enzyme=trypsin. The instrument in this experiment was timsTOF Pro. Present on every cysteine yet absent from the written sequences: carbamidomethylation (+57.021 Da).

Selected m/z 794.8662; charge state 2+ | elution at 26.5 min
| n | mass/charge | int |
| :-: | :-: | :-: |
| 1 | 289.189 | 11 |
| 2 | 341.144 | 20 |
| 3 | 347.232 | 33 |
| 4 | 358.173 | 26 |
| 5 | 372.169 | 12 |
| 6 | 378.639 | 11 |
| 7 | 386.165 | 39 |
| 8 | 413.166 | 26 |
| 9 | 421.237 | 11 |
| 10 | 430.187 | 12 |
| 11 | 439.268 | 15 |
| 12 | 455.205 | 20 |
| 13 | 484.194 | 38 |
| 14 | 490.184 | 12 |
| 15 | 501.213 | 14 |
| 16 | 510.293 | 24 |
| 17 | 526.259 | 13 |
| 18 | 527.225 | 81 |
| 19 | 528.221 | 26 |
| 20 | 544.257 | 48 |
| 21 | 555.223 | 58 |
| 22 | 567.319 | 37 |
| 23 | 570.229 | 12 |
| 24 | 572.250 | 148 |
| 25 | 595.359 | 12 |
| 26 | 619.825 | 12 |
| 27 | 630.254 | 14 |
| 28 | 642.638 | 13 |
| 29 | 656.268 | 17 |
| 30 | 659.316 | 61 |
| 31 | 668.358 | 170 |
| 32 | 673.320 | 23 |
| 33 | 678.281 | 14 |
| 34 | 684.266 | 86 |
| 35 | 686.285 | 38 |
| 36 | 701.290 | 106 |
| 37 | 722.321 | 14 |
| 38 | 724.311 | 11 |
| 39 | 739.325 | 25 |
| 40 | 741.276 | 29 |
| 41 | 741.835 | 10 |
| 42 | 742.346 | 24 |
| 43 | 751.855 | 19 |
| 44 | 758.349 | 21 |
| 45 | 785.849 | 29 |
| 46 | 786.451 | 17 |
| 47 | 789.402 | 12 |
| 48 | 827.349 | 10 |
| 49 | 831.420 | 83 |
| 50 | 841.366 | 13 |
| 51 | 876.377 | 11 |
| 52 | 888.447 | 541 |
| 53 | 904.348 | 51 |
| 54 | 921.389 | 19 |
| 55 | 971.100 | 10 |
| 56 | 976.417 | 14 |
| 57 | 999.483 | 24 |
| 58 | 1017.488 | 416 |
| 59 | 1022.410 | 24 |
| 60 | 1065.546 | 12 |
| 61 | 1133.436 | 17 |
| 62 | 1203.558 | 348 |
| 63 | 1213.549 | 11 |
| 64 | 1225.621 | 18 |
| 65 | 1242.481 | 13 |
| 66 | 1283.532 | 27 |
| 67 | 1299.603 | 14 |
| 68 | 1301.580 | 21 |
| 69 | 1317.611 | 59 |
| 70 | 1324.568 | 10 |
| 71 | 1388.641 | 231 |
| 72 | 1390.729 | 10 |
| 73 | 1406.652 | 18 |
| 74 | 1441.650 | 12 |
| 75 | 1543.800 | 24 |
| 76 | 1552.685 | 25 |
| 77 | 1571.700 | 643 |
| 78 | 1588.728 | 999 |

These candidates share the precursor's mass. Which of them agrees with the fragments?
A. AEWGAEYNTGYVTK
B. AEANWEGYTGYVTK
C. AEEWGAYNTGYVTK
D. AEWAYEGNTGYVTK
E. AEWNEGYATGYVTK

B: AEANWEGYTGYVTK. Matched fragment ions of the b and y series: 7 for A, 16 for B, 7 for C, 7 for D and 9 for E.

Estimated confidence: 0.99
Annotated peaks:
y3: 347.232
y4: 510.293
y5: 567.319
y6: 668.358
y7: 831.420
y8: 888.447
y9: 1017.488
y10: 1203.558
y11: 1317.611
y11^2: 659.316
y12: 1388.641
b4: 386.165
b5: 572.250
b6: 701.290
b8: 921.389
b9: 1022.410
y9-H2O: 999.483
y11-H2O: 1299.603
b5-NH3: 555.223
b6-NH3: 684.266
b7-NH3: 741.276
b8-NH3: 904.348
b12-NH3: 1324.568
a4: 358.173
precursor-H2O^2: 785.849
precursor: 1588.728
ANW internal: 372.169
EANW internal: 501.213